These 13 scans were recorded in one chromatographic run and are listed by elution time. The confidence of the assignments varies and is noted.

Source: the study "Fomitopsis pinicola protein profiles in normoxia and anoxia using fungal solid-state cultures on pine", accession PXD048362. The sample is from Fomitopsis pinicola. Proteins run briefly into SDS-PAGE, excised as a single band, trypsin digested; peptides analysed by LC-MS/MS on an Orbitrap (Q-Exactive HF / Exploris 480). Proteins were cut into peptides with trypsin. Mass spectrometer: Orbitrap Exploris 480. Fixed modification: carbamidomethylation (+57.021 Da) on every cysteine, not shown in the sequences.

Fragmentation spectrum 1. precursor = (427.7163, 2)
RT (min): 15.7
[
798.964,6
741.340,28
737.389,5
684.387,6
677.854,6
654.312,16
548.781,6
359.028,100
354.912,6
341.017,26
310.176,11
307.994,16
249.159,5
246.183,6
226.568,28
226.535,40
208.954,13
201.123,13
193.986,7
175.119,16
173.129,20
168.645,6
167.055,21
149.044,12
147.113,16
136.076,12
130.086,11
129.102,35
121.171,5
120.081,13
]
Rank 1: LSAASDYK
Match confidence: leaning
Identified fragments: {"y1-H2O": 129.102, "y7": 741.340, "a2": 173.129, "y1": 147.113, "y6": 654.312, "b2": 201.123, "imm(Y)": 136.076, "y1-NH3": 130.086, "y2": 310.176}

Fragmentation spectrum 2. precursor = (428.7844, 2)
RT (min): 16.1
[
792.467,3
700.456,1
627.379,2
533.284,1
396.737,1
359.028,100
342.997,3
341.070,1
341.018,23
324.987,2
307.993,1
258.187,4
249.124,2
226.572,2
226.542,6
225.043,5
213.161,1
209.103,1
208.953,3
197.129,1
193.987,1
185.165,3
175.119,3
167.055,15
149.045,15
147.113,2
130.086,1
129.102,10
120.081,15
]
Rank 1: unassigned

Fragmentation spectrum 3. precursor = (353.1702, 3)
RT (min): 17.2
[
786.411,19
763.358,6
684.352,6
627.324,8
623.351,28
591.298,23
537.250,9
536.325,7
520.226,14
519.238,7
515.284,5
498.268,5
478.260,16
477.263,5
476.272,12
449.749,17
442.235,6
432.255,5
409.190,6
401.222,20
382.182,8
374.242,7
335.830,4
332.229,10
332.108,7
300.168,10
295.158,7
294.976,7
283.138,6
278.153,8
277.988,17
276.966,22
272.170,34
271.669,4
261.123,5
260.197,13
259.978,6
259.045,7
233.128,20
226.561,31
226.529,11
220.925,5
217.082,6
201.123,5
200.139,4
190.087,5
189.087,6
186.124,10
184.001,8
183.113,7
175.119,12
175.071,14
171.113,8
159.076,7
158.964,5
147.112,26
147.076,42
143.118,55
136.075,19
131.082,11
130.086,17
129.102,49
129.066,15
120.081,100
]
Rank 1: no confident match

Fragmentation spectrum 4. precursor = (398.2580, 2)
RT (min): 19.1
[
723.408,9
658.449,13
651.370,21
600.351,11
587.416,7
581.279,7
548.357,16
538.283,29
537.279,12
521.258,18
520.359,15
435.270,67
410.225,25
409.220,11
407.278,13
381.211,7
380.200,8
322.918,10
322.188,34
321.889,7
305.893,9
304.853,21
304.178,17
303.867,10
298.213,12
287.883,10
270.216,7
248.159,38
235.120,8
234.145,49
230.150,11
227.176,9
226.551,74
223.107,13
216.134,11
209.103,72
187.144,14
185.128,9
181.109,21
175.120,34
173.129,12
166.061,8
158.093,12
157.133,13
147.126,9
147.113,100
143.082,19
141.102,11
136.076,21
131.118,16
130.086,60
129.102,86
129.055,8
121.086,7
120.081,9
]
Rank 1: HALLITK
Match confidence: fairly confident
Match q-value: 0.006; Order not fixed by the main ion series: none
Identified fragments: {"y1": 147.113, "y1-H2O": 129.102, "b2": 209.103, "b4": 435.270, "y1-NH3": 130.086, "y2": 248.159, "b3": 322.188, "a2": 181.109, "b3-H2O": 304.178, "b5": 548.357, "a5": 520.359, "a4": 407.278, "y6": 658.449, "internal ALL": 298.213, "y2-H2O": 230.150, "y5": 587.416}

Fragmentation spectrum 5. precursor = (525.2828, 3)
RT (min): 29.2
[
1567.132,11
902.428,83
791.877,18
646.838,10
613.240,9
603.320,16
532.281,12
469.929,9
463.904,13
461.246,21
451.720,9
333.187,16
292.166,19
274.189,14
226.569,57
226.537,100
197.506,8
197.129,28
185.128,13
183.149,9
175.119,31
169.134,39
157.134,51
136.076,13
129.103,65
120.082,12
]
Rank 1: unidentified

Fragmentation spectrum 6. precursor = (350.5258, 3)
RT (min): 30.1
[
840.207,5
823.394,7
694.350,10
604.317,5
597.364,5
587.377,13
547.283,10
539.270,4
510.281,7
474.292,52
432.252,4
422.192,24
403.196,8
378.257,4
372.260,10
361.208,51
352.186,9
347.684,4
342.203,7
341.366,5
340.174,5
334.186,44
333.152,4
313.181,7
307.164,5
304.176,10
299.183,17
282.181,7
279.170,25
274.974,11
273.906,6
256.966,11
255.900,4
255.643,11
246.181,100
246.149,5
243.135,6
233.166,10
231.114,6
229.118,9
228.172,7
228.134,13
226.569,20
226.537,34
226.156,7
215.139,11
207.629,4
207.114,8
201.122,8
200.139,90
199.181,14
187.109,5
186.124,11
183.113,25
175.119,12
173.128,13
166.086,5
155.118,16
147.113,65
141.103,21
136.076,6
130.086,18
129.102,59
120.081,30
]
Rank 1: no peptide assigned

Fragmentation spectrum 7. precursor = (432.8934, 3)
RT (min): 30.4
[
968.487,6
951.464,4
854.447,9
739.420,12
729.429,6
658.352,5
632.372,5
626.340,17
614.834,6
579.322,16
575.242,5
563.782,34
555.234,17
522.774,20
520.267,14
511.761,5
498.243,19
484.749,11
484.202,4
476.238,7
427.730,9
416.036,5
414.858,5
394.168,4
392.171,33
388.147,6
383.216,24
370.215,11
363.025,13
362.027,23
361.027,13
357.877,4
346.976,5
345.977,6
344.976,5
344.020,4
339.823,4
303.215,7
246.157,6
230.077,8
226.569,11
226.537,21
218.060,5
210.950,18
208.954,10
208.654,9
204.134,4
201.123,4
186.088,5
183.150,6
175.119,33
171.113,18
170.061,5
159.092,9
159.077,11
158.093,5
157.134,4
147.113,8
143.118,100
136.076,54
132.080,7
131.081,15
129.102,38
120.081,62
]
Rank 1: none found

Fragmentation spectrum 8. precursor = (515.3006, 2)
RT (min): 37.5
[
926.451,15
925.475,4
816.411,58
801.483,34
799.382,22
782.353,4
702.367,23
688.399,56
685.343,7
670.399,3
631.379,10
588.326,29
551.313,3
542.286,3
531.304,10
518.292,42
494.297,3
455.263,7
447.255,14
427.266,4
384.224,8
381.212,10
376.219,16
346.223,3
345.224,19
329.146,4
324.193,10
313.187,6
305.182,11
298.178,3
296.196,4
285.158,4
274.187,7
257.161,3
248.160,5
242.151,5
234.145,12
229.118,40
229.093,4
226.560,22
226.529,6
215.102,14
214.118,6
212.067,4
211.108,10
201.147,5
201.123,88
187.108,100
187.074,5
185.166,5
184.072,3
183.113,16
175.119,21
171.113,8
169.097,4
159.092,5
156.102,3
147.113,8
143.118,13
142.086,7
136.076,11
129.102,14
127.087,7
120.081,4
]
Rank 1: unidentified

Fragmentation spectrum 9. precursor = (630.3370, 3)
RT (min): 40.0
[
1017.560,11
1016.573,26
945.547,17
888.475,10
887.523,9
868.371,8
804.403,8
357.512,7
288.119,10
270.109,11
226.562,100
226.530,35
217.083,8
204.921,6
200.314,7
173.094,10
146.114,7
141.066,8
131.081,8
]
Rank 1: ASEAVSNTIATTTEPLRK
Match confidence: tentative
Identified fragments: {"y9": 1016.573, "y8": 945.547, "b3-H2O": 270.109, "b3": 288.119, "b2-H2O": 141.066, "a2": 131.081}

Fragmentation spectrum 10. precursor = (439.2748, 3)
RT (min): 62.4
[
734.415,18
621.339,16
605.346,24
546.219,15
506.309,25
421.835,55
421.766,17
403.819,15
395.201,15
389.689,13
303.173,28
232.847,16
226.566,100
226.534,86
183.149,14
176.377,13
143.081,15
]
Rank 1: SKIVLGIPLYGR
Match confidence: tentative
Identified fragments: {"y5++": 303.173, "y5": 605.346, "y3": 395.201}

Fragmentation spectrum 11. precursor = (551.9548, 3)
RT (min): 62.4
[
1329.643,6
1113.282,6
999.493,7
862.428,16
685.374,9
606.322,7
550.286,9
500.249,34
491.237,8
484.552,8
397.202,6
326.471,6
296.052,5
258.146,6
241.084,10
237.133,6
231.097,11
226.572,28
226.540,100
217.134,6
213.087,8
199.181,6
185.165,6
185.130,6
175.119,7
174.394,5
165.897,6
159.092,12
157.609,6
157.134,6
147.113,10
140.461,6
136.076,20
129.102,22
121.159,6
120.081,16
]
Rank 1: EEALLVHSEALWEK
Match confidence: fairly confident
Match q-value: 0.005; Source protein: histone deacetylase (FOMPIDRAFT_1146984, S8FND2); Protein positions: 45-58; Order not fixed by the main ion series: E1-L4, L5-V6, S8-E13
Identified fragments: {"y8++": 500.249, "y1-H2O": 129.102, "y7": 862.428, "imm(W)": 159.092, "a2": 231.097, "b2-H2O": 241.084, "y1": 147.113, "y8-H2O++": 491.237, "y8": 999.493, "y10++": 606.322, "y2-H2O": 258.146}

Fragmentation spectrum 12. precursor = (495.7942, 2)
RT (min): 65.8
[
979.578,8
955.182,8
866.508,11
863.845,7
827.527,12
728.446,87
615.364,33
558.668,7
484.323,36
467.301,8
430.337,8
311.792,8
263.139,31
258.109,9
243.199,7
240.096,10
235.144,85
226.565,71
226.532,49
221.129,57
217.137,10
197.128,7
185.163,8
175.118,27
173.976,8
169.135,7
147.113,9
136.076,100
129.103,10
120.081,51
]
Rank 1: no reliable match

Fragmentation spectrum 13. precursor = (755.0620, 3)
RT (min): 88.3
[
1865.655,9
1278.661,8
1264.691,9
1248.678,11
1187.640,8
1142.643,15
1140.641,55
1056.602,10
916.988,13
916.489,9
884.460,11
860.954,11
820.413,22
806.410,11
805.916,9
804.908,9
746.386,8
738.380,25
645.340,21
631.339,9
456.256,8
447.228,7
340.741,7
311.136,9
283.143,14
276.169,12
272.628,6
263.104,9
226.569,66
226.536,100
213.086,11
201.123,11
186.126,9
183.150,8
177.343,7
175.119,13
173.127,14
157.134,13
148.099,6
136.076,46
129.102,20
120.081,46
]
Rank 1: no confident match